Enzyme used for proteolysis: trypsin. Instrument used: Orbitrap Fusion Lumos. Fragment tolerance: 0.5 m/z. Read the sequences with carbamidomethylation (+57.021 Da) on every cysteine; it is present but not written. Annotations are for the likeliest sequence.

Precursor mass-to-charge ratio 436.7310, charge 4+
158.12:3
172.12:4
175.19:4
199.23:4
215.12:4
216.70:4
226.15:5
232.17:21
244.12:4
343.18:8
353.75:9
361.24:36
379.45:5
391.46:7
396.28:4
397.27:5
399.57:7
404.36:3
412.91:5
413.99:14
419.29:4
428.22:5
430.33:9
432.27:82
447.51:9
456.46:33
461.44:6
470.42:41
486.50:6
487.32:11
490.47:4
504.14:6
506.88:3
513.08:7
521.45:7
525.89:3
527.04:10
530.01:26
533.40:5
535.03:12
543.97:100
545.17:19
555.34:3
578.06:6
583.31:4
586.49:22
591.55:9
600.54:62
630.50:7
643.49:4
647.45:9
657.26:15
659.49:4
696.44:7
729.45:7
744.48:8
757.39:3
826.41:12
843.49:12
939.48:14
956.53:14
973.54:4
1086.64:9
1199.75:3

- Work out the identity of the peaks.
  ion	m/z
y1	175.19
y2	232.17
y3	361.24
y4	432.27
y4++	216.70
y11++	643.49
b2	244.12
b7	826.41
b7++	413.99
b8	939.48
b8++	470.42
b9	1086.64
b9++	543.97
b10	1199.75
b10++	600.54
b11++	657.26
y1-NH3	158.12
y2-NH3	215.12
y3-H2O	343.18
b2-H2O	226.15
b9-H2O++	535.03
b10-H2O++	591.55

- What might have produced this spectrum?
  DKSKDDHLFLLAEGR 0.99

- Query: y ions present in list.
  y1, y2, y3, y4 and y11.

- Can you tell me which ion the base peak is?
  mz=543.97; ion=b9++; description=the first 9 residues (DKSKDDHLF), charge 2+

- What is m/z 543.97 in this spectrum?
  m/z 543.97 is identified as b9++, representing the first 9 residues (DKSKDDHLF), charge 2+.

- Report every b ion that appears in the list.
  b2, b7, b8, b9, b10 and b11.